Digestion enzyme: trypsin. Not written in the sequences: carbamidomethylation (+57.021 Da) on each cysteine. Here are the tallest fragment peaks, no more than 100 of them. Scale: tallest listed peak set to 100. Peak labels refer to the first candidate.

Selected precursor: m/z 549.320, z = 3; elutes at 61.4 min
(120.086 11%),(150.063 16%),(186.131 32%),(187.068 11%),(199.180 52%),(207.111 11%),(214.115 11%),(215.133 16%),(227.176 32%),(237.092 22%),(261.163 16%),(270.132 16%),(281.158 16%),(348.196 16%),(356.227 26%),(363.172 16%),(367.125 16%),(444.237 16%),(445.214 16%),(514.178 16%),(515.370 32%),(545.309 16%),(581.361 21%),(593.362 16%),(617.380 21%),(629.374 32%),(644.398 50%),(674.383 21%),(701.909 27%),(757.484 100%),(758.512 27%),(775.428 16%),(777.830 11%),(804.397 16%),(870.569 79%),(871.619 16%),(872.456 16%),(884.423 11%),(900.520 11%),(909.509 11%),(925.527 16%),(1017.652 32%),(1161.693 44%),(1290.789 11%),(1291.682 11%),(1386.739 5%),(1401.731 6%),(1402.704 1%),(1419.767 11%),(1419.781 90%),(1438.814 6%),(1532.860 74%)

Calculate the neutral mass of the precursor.
Evaluating 3 × (m/z − 1.00728) gives 1644.938 Da.

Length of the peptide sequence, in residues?
Residues: 14.

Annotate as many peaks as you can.
757.484 y6, 1419.781 y12, 870.569 y7, 1532.860 y13, 199.180 a2, 644.398 y5, 1161.693 y10, 515.370 y4, 1017.652 y8, 227.176 b2, 581.361 y10++

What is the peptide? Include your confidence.
ILEEGSFLLEVLRK, probability 99%

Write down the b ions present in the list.
b2.